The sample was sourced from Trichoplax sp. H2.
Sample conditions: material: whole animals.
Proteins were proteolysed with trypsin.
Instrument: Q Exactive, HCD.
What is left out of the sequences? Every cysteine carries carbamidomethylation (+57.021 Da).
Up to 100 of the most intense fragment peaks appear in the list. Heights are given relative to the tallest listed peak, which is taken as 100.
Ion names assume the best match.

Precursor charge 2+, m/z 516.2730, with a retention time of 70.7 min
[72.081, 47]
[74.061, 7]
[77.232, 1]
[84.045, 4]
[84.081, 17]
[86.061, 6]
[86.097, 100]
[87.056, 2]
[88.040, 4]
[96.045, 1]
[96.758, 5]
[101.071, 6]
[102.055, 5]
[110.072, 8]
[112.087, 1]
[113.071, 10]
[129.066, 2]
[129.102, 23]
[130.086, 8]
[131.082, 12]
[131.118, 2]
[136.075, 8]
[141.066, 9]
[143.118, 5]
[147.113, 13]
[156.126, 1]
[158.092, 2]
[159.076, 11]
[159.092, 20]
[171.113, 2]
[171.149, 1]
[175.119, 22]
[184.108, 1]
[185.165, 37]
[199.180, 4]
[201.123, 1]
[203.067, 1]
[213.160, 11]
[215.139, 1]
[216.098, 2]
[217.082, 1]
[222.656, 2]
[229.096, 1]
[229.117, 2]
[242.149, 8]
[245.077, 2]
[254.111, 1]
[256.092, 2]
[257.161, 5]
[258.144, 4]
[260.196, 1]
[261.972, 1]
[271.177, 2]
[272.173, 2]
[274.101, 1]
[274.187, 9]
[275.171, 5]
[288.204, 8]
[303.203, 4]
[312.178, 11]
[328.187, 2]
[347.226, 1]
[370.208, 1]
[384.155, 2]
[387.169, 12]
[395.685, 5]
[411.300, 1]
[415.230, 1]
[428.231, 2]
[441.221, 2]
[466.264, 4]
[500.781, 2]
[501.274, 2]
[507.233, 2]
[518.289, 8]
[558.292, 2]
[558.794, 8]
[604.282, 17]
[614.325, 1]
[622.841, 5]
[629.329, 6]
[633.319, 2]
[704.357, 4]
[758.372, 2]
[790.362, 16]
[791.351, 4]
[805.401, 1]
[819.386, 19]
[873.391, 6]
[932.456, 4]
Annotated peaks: 86.097 L/I immonium | 72.081 V immonium | 185.165 a2 | 129.102 y1-H2O | 819.386 y8 | 84.081 K-NH3 immonium | 147.113 y1 | 213.160 b2 | 518.289 y5 | 130.086 y1-NH3 | 704.357 y7 | 88.040 D immonium | 932.456 y9 | 229.117 int(LD) | 633.319 y6 | 328.187 b3 | 87.056 N immonium | 501.274 y5-NH3 | 347.226 y3 | 260.196 y2 | 201.123 int(SI)
Candidate: VLDADGNSIK
Reliability: 0.99
Chemical formula: C43H74N12O17 | Theoretical neutral mass: 1030.5295 Da | Error: +1.9 ppm | Intensity explained: 48% | Cleavages seen: 8 of 9 | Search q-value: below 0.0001 | Protein: Alpha-mannosidase (TRIADDRAFT_60265, B3S7R6) | Measured neutral mass: 1030.531 Da
Apparently also in the isolation window: AGIWYEHR, charge 2, m/z 516.26; its peaks: 129.066 b2 | 175.119 y1 | 242.149 b3 | 312.178 y2 | 428.231 b4 | 441.221 y3 | 604.282 y4 | 790.362 y5